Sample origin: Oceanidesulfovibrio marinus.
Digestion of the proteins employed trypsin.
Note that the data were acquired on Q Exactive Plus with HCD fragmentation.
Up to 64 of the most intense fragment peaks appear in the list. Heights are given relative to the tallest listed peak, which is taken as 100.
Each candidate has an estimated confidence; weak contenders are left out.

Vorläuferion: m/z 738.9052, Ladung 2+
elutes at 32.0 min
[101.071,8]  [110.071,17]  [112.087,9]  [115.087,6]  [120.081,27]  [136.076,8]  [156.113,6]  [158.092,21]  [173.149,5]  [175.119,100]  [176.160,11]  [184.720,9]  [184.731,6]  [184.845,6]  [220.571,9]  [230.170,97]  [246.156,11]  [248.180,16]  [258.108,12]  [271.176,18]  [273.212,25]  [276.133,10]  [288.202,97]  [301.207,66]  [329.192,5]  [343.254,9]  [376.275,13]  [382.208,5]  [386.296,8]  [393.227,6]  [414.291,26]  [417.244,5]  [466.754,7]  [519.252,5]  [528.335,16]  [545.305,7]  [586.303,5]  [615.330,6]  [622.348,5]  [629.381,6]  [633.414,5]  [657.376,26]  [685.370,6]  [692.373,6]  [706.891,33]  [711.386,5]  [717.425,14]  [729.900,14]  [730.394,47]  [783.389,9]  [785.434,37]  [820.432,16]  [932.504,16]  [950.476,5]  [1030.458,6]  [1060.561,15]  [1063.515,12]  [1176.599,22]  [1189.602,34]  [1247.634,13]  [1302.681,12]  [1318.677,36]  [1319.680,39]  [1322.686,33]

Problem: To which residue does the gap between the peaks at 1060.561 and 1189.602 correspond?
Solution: The step is 129.041; glutamate (E) has residue mass 129.043 and matches it.

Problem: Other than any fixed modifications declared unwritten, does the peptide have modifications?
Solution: Yes, the peptide bears a TMT 6/10/11-plex tag on the N-terminus.

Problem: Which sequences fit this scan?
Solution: (+229.16)-ALNEQFQELR (confident, 99%)

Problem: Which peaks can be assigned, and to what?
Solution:
Imm-Q 101.071
Imm-R-NH3 112.087
Imm-F 120.081
y1-NH3 158.092
y1 175.119
cleaved tag 230.170
int. EQ 258.108
y2-NH3 271.176
a1 273.212
int. QF 276.133
y2 288.202
b1 301.207
a2 386.296
b2 414.291
y3 417.244
b3 528.335
y4 545.305
a4 629.381
b4 657.376
y5 692.373
precursor-H2O²⁺ 729.900
precursor-NH3²⁺ 730.394
b5 785.434
y6 820.432
b6 932.504
b7 1060.561
y8 1063.515
y9 1176.599
b8 1189.602
b9 1302.681

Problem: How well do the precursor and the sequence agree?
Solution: With a calculated m/z of 738.9040, the error comes to +1.6 ppm.

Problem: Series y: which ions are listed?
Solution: y1, y2, y3, y4, y5, y6, y8 and y9.